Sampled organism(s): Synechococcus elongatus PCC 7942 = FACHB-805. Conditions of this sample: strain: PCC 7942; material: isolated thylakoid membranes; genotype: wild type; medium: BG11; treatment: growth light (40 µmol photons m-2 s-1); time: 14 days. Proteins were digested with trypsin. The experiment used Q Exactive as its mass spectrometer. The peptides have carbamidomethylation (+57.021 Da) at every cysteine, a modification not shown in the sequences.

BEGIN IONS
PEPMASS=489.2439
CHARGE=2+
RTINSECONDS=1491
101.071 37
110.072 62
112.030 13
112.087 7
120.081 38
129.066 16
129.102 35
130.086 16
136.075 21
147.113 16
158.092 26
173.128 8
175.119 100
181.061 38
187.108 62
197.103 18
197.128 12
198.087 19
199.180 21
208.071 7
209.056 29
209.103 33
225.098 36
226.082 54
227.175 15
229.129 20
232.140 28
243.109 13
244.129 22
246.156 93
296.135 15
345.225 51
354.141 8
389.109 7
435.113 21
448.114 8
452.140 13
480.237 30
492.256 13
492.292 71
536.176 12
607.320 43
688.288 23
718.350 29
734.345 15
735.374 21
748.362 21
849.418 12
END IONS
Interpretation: QNQDFVAR
Match probability: 99%
Lower-ranked matches: none
Modified residues: none
Error: +0.6 ppm
Matched intensity: 52%
Backbone bonds with an ion: 7 of 7
Protein's organism: Synechococcus elongatus
Neutral mass: 976.473 Da
Stretches of unproven order: none
Assigned peaks: 175.12 -> y1+ +R | 246.16 -> y2+ +A | 345.23 -> y3+ +V | 492.29 -> y4+ +F | 607.32 -> y5+ +D | 735.37 -> y6+ +Q | 849.42 -> y7+ +N | 243.11 -> b2+ +QN | 158.09 -> y1-NH3+ | 229.13 -> y2-NH3+ | 718.35 -> y6-NH3+ | 225.10 -> b2-H2O+ | 226.08 -> b2-NH3+ | 354.14 -> b3-NH3+ | 101.07 -> a1+ | 480.24 -> precursor-H2O++ | 112.09 -> Imm-R-NH3 | 120.08 -> Imm-F